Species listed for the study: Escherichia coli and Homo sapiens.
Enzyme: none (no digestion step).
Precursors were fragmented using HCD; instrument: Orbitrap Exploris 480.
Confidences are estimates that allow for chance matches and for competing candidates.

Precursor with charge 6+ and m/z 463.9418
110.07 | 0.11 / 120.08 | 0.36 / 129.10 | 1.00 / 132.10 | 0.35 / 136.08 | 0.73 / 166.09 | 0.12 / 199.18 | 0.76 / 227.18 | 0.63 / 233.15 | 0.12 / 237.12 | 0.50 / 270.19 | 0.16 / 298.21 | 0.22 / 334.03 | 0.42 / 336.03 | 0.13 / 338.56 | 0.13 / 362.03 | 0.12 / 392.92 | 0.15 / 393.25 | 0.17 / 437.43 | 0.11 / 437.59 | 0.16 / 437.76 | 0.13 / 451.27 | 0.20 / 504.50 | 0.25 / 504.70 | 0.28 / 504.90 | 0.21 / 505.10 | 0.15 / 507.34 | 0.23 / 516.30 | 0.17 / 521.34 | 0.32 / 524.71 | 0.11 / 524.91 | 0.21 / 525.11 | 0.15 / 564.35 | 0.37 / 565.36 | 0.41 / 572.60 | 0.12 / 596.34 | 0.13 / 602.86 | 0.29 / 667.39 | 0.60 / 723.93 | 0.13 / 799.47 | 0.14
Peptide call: RLKFRLNLYELKEGRQIKPYTL 0.90
Modifications: none
Calculated monoisotopic mass: 2777.6068 Da
Precursor mass error: +0.1 ppm
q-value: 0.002
Source protein: Proteasome subunit beta type-3 (PSMB3, P49720)
Taxon: Homo sapiens
Explained peaks:
y1: 132.10
y2: 233.15
b2: 270.19
b8^2: 521.34
b10^2: 667.39
b11^2: 723.93
imm. F: 120.08
imm. Y: 136.08